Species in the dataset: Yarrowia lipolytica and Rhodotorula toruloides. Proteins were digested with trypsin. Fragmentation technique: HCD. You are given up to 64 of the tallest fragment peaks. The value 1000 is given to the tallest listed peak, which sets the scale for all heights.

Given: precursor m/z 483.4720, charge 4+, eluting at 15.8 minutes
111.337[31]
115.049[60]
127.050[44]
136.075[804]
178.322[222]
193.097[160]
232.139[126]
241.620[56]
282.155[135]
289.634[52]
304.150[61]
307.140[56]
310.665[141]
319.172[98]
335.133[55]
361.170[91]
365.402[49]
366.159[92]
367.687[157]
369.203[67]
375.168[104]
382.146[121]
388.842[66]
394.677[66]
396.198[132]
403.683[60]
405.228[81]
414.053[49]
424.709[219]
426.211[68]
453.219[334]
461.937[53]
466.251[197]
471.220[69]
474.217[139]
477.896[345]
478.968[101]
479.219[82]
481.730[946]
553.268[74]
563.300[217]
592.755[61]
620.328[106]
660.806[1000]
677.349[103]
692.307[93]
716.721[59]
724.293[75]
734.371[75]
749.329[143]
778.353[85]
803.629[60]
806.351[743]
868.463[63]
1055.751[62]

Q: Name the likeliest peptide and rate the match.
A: {"SRGGYGGGGGYGGGGGGGPPHGR": "high, 99%"}

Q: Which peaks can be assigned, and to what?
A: 232.139 [y2]; 369.203 [y3]; 466.251 [y4]; 563.300 [y5]; 282.155 [y5 2+]; 620.328 [y6]; 310.665 [y6 2+]; 677.349 [y7]; 734.371 [y8]; 367.687 [y8 2+]; 396.198 [y9 2+]; 424.709 [y10 2+]; 453.219 [y11 2+]; 481.730 [y12 2+]; 289.634 [b6 2+]; 692.307 [b8]; 749.329 [b9]; 375.168 [b9 2+]; 806.351 [b10]; 403.683 [b10 2+]; 366.159 [b9-H2O 2+]; 394.677 [b10-H2O 2+]; 778.353 [a10]; 478.968 [parent-H2O 4+]; 479.219 [parent-NH3 4+]; 115.049 [GG internal]; 335.133 [GGYG internal]; 136.075 [immonium Y]

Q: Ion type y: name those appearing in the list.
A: y2, y3, y4, y5, y6, y7, y8, y9, y10, y11 and y12.

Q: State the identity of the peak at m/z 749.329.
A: The ion b9 gives the peak at m/z 749.329; it corresponds to the first 9 residues (SRGGYGGGG), charge 1+.

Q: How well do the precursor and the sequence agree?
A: m/z calculated: 483.4717. Resulting error: +0.5 ppm.

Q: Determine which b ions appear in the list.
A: b6, b8, b9 and b10.